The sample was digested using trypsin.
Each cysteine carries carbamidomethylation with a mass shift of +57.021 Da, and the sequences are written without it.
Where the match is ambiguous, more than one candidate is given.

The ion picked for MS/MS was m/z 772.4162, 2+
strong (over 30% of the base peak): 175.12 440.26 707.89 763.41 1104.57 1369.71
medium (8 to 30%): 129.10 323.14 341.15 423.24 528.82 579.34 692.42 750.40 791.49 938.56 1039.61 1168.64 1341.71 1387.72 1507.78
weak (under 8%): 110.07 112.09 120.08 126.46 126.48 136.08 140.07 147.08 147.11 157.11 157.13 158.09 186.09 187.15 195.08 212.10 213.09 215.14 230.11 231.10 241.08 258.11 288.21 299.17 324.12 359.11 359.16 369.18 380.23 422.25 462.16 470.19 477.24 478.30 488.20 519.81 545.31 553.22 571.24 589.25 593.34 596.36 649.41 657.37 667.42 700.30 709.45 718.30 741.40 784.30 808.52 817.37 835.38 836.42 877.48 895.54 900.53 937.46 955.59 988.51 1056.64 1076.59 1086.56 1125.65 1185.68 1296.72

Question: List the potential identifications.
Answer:
#1 ETQETFVIRPPAR - 99%

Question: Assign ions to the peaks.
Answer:
112.09: immonium R-NH3
120.08: immonium F
157.11: y1-H2O
158.09: y1-NH3
175.12: y1
212.10: internal TQ-H2O
213.09: b2-H2O
230.11: internal TQ
231.10: b2
258.11: internal QE
341.15: b3-H2O
359.16: b3
422.25: y4-H2O
423.24: y4-NH3
440.26: y4
470.19: b4-H2O
478.30: y8++
488.20: b4
519.81: y9-H2O++
528.82: y9++
571.24: b5-H2O
579.34: y5-NH3
589.25: b5
593.34: y10++
596.36: y5
657.37: y11++
692.42: y6-NH3
707.89: y12++
709.45: y6
718.30: b6-H2O
763.41: precursor-H2O++
791.49: y7-NH3
808.52: y7
817.37: b7-H2O
835.38: b7
938.56: y8-NH3
955.59: y8
1039.61: y9-NH3
1056.64: y9
1086.56: b9-H2O
1104.57: b9
1168.64: y10-NH3
1185.68: y10
1296.72: y11-NH3
1341.71: a12
1369.71: b12

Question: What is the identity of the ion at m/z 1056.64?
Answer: Ion: y9. m/z: 1056.64. Corresponds to the last 9 residues (TFVIRPPAR), charge 1+.